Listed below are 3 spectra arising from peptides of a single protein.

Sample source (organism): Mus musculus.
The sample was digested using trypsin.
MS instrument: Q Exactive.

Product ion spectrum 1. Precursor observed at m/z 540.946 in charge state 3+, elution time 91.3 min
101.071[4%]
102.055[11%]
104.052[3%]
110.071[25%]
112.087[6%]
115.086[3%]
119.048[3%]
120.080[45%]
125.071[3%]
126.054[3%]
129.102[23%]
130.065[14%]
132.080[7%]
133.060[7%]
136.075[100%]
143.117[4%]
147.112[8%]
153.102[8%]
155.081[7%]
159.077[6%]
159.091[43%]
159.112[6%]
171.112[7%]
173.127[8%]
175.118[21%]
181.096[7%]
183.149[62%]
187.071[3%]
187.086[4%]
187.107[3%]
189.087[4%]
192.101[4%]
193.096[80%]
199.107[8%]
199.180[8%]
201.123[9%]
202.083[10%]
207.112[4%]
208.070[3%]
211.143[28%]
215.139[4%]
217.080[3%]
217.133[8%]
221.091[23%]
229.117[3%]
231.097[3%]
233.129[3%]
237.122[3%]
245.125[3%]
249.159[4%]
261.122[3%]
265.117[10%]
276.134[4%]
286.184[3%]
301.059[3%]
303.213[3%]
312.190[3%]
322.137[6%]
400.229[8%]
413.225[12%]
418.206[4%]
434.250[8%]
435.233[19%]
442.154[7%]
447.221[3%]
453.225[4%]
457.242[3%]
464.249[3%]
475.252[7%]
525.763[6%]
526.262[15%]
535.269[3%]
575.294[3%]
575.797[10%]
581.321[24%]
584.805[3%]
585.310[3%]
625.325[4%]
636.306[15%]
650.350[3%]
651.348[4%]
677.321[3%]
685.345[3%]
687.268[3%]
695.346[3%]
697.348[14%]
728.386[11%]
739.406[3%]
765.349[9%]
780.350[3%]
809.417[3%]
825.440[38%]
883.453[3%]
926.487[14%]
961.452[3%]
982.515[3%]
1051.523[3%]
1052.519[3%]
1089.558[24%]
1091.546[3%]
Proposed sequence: GYTPIYTPFFMRK - 99%
Fragment matches: 104.052 [Imm-M] | 112.087 [Imm-R-NH3] | 120.080 [Imm-F] | 129.102 [y1-H2O] | 136.075 [Imm-Y] | 147.112 [y1] | 171.112 [internal-TP-CO] | 181.096 [internal-TP-H2O] | 183.149 [internal-PI-CO] | 193.096 [a2] | 199.107 [internal-TP] | 211.143 [internal-PI] | 221.091 [b2] | 237.122 [internal-YT-CO] | 265.117 [internal-YT] | 286.184 [y2-NH3] | 303.213 [y2] | 312.190 [internal-TPI] | 322.137 [b3] | 413.225 [y6(2+)] | 434.250 [y3] | 475.252 [internal-YTPI] | 535.269 [precursor-NH3(3+)] | 581.321 [y4] | 650.350 [y10(2+)] | 677.321 [b6-H2O] | 695.346 [b6] | 728.386 [y5] | 825.440 [y6] | 926.487 [y7] | 1089.558 [y8]

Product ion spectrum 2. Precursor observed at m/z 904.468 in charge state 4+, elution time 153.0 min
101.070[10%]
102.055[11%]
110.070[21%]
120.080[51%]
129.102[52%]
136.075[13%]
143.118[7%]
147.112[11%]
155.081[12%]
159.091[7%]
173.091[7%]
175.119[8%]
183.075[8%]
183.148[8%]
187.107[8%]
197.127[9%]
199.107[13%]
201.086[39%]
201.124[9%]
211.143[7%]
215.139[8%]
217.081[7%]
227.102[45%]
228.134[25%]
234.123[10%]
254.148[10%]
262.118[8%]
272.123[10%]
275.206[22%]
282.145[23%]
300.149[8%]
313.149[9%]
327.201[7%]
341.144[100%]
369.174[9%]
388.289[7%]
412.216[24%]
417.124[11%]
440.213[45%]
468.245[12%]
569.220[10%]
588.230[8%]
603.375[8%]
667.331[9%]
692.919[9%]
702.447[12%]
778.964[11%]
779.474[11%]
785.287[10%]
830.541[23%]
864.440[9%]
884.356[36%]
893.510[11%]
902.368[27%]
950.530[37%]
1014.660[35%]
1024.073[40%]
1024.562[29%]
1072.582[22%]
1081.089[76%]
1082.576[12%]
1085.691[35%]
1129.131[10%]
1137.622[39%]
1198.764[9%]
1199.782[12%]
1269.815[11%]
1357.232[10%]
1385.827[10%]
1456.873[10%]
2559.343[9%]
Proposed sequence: EAVGDDESVPENVLNFDDLTADALAALKVSQIKK - 99%
Fragment matches: 101.070 [Imm-Q] | 102.055 [a1] | 120.080 [Imm-F] | 129.102 [y1-H2O] | 147.112 [y1] | 173.091 [a2] | 183.075 [b2-H2O] | 187.107 [internal-SV] | 197.127 [internal-VP] | 199.107 [internal-PE-CO] | 201.086 [b2] | 215.139 [internal-LT] | 217.081 [internal-ES] | 227.102 [internal-PE] | 228.134 [internal-LN] | 234.123 [internal-NF-CO] | 262.118 [internal-NF] | 272.123 [internal-VGD] | 275.206 [y2] | 282.145 [b3-H2O] | 300.149 [b3] | 327.201 [internal-NVL] | 341.144 [internal-PEN] | 388.289 [y3] | 417.124 [internal-GDDE] | 440.213 [internal-VPEN] | 569.220 [b6-H2O] | 603.375 [y5] | 667.331 [internal-PENVLN] | 692.919 [y13(2+)] | 702.447 [y6] | 778.964 [y15(2+)] | 785.287 [b8-H2O] | 830.541 [y7] | 884.356 [b9-H2O] | 902.368 [b9] | 950.530 [y18(2+)] | 1014.660 [y9] | 1024.073 [y19(2+)] | 1072.582 [y20-NH3(2+)] | 1081.089 [y20(2+)] | 1085.691 [y10] | 1129.131 [y21-NH3(2+)] | 1137.622 [y21(2+)] | 1198.764 [y11] | 1269.815 [y12] | 1357.232 [y25(2+)]

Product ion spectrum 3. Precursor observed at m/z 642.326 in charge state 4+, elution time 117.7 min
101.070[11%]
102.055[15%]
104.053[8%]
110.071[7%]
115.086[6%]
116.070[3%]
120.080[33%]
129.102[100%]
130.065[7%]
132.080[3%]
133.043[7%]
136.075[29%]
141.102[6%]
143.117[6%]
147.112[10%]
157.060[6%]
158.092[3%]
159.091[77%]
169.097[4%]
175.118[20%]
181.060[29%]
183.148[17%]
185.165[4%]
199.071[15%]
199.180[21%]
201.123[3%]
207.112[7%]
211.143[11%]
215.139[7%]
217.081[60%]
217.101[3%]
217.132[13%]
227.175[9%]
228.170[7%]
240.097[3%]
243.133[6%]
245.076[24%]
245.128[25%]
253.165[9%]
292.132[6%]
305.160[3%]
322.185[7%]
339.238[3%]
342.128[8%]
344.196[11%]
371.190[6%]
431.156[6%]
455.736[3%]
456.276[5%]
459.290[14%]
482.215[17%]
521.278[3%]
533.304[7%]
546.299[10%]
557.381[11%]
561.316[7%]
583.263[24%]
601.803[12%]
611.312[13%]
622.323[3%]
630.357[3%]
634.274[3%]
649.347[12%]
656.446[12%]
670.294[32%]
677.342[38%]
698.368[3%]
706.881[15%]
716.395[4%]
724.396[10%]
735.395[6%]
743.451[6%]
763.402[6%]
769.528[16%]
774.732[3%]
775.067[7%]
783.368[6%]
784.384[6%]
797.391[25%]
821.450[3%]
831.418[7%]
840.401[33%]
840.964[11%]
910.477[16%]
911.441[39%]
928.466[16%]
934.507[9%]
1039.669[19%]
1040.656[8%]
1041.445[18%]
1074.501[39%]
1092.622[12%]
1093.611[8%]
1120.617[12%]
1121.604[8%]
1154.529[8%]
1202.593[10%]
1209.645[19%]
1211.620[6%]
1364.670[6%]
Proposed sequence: DEWLRPEDLPIKYAGLSTC(+57.02)FR - 99%
Fragment matches: 102.055 [Imm-E] | 120.080 [Imm-F] | 133.043 [Imm-C(cam)] | 136.075 [Imm-Y] | 158.092 [y1-NH3] | 159.091 [Imm-W] | 175.118 [y1] | 183.148 [internal-LP-CO] | 201.123 [internal-LS] | 211.143 [internal-LP] | 217.081 [a2] | 245.076 [b2] | 292.132 [y4(2+)] | 305.160 [y2-NH3] | 322.185 [y2] | 339.238 [internal-PIK] | 342.128 [internal-PED] | 431.156 [b3] | 482.215 [y3] | 583.263 [y4] | 601.803 [y10(2+)] | 630.357 [internal-PIKYAG] | 649.347 [y11-H2O(2+)] | 670.294 [y5] | 698.368 [y12-NH3(2+)] | 706.881 [y12(2+)] | 763.402 [y13(2+)] | 774.732 [y19(3+)] | 775.067 [y19(3+) iso1] | 783.368 [y6] | 797.391 [b6] | 840.401 [y7] | 911.441 [y8] | 1041.445 [b8] | 1074.501 [y9] | 1154.529 [b9] | 1202.593 [y10] | 1364.670 [b11]

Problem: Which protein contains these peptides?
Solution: Serine--tRNA ligase, cytoplasmic (Sars1, P26638).

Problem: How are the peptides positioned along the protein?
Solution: EAVGDDESVPENVLNFDDLTADALAALKVSQIKK (72-105), GYTPIYTPFFMRK (219-231), DEWLRPEDLPIKYAGLSTCFR (282-302).

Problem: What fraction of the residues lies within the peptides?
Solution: Coverage: 68 of 512 residues, 13%.